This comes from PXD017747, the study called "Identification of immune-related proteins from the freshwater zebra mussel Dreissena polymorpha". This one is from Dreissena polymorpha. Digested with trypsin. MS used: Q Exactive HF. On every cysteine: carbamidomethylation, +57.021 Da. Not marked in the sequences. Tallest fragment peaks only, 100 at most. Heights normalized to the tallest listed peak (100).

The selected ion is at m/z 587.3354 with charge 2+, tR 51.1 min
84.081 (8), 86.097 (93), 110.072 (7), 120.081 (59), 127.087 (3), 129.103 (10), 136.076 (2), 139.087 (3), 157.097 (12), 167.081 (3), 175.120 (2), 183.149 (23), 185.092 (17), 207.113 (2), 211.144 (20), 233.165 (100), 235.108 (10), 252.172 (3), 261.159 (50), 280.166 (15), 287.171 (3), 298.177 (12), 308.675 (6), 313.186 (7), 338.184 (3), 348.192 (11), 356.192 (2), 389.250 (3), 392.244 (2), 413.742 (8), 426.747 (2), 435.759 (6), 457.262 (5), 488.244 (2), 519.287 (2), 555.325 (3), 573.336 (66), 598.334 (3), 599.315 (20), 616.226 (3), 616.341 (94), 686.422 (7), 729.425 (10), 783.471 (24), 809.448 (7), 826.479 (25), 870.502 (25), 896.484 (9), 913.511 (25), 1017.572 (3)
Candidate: IFSPLPSK[+43.0058]GGK
Conf.: 50%
Alternatives: IFSPLPSKGGK[+43.0058] (prob. 35%)
From protein: Cystatin domain-containing protein (DPMN_051146, A0A9D4CI23)
Taxon: Dreissena polymorpha
Neutral mass: 1172.656 Da
Peak labels (best match): a(2) at 233.165 | y(6) at 616.341 | L/I immonium at 86.097 | F immonium at 120.081 | b(2) at 261.159 | y(8) at 826.479 | b(8) at 913.511 | int PL-CO at 183.149 | int PL at 211.144 | y(6)-NH3 at 599.315 | int SP at 185.092 | int SPL-H2O at 280.166 | int SP-CO at 157.097 | int SPL at 298.177 | b(3) at 348.192 | y(1)-H2O at 129.103 | int FS at 235.108 | y(7) at 729.425 | b(8)-NH3 at 896.484 | K-NH3 immonium at 84.081 | y(8)^2 at 413.742 | y(8)-NH3 at 809.448 | y(6)^2 at 308.675 | b(8)^2 at 457.262 | y(6)-H2O at 598.334 | int SP-H2O at 167.081 | int PSK[+43.0058]-H2O at 338.184 | int FS-CO at 207.113 | int PSK[+43.0058] at 356.192 | y(5) at 519.287